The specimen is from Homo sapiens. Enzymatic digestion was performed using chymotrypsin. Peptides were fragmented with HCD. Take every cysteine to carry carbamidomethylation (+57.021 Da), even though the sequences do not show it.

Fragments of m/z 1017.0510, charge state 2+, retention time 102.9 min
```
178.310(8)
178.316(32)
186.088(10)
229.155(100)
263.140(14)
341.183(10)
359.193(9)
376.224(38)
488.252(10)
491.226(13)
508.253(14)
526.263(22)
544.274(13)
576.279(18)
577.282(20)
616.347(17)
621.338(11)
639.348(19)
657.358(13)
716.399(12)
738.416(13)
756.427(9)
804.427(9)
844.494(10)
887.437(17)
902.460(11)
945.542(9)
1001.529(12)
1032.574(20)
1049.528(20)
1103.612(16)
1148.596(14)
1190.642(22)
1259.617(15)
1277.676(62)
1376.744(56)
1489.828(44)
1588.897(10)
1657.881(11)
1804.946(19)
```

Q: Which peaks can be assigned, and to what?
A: [(229.155, "y2 +PL"), (376.224, "y3 +F"), (716.399, "y7"), (844.494, "y8 +K"), (945.542, "y9 +T"), (1032.574, "y10 +S"), (1103.612, "y11 +A"), (1190.642, "y12 +S"), (1277.676, "y13 +S"), (639.348, "y13²⁺"), (1376.744, "y14 +V"), (186.088, "b2 +GQ"), (657.358, "b7"), (756.427, "b8 +V"), (1001.529, "b11 +SSA"), (1657.881, "b18"), (1804.946, "b19 +F"), (738.416, "b8-H2O"), (341.183, "internal-GPSV")]

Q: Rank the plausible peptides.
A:
1) GQGTLVTVSSASTKGPSVFPL, probability 99%

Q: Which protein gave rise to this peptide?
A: Immunoglobulin gamma-1 heavy chain (P0DOX5), residues 110 to 130.

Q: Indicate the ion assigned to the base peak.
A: That peak, m/z 229.155, is y2: the last 2 residues (PL), charge 1+.

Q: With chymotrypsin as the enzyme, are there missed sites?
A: 1 skipped, after L5.